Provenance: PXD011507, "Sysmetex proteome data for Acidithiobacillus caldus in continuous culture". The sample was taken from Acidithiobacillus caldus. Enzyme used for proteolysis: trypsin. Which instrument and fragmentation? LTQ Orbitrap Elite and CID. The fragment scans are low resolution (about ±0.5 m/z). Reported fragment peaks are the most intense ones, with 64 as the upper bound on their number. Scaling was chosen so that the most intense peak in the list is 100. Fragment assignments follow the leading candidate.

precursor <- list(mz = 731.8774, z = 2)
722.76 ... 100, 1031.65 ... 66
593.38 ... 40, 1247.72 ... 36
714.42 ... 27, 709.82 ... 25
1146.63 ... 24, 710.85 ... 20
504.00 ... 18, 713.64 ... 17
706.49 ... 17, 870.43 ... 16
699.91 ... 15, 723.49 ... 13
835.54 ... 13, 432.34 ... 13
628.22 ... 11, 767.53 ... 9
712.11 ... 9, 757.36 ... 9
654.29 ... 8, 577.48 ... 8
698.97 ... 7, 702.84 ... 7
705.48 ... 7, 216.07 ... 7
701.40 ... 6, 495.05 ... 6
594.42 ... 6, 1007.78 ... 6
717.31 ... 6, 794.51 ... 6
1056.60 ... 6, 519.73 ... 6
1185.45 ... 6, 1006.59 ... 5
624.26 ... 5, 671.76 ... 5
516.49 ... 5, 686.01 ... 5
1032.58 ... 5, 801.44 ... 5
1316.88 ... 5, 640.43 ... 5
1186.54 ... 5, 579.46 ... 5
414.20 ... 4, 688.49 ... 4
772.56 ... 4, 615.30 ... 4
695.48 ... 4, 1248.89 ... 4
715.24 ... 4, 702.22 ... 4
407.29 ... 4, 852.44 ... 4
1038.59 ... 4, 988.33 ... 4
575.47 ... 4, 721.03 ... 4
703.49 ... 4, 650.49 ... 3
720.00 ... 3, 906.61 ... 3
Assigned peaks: 216.07 b2, 407.29 y3, 414.20 b4-H2O, 432.34 b4, 516.49 y9^2, 575.47 y5-H2O, 593.38 y5, 594.42 y5 iso1, 628.22 b6, 706.49 y6, 722.76 prec-H2O^2, 757.36 b7, 835.54 y7, 852.44 b8-H2O, 870.43 b8, 1031.65 y9, 1032.58 y9 iso1, 1038.59 b10-H2O, 1056.60 b10, 1146.63 y10, 1247.72 y11, 1248.89 y11 iso1
Best hit: SQTDPVEIGEFLK (prob. 0.99)
PTMs: none; Formula: C65H103N15O23; Calculated mass: 1461.7351 Da; Precursor mass error: +3.5 ppm; Matched intensity: 55%; From protein: Cyclic nucleotide-binding protein (BAE27_15620, A0A1E7YII8); Position in protein: 2-14; Taxon: Acidithiobacillus caldus; Neutral mass: 1461.740 Da; Order not fixed by the main ion series: S1-Q2, P5-V6, G9-E10, F11-K13